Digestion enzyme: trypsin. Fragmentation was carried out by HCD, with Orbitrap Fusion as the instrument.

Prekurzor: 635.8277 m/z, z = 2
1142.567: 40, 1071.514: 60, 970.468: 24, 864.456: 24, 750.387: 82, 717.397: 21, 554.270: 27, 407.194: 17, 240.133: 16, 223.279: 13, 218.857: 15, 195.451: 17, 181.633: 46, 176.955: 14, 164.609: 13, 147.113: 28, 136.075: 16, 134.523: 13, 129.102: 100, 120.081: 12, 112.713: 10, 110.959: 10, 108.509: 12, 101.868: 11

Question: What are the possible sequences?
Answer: KATGYPVFMEK - confident, 99%

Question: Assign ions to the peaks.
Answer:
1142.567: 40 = y10, 1071.514: 60 = y9, 970.468: 24 = y8, 864.456: 24 = b8, 750.387: 82 = y6, 717.397: 21 = b7, 554.270: 27 = y4, 407.194: 17 = y3, 240.133: 16 = ?, 223.279: 13 = ?, 218.857: 15 = ?, 195.451: 17 = ?, 181.633: 46 = ?, 176.955: 14 = ?, 164.609: 13 = ?, 147.113: 28 = y1, 136.075: 16 = immonium Y, 134.523: 13 = ?, 129.102: 100 = y1-H2O, 120.081: 12 = immonium F, 112.713: 10 = ?, 110.959: 10 = ?, 108.509: 12 = ?, 101.868: 11 = ?

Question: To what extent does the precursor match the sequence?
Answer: Calculated m/z: 635.8286; error: -1.5 ppm.